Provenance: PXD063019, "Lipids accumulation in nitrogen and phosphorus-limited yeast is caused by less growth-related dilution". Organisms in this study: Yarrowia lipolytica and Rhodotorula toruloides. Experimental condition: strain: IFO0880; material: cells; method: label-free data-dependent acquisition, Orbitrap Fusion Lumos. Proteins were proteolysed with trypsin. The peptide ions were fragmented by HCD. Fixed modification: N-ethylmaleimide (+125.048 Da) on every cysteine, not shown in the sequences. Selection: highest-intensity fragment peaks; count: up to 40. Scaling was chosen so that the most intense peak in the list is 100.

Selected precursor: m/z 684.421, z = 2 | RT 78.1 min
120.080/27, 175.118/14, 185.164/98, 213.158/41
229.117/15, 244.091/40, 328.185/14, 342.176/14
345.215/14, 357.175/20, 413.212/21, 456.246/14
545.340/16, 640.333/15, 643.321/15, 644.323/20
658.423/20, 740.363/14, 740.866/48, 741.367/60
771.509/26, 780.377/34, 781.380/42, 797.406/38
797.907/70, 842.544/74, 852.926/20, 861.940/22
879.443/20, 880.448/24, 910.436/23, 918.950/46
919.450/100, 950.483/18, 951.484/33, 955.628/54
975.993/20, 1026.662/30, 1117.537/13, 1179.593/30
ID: VNQAIALITIGVR [near certain, 99%]
Mods: none; Intensity explained: 21%; Bonds covered: 7 of 12; Neutral mass: 1366.827 Da
Fragment assignments: 175.118 -> y1; 545.340 -> y5; 658.423 -> y6; 771.509 -> y7; 842.544 -> y8; 955.628 -> y9; 1026.662 -> y10; 342.176 -> b3; 413.212 -> b4
Probably mixed in: VLDQLDSVDLAVHASFYR, charge 3, m/z 683.35; its peaks: 213.158 -> b2; 328.185 -> b3; 456.246 -> b4; 643.321 -> y5; 780.377 -> y6; 879.443 -> y7; 950.483 -> y8